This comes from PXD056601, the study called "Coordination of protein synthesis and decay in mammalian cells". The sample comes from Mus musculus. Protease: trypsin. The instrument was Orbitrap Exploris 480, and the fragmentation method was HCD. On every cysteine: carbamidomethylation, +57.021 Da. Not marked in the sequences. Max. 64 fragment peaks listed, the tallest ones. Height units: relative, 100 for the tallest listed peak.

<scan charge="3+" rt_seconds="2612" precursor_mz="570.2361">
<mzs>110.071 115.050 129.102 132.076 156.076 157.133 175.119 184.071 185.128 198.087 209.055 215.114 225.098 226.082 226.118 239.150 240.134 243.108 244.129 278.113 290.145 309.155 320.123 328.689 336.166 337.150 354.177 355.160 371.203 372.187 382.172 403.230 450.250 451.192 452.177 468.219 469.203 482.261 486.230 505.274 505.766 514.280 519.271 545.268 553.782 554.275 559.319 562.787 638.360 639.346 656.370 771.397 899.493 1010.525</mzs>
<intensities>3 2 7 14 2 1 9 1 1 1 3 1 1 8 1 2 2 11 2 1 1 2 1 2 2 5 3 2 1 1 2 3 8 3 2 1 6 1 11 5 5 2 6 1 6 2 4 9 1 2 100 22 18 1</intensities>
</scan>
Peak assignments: -
Proposed peptide: not identified
Measured neutral mass: 1707.686 Da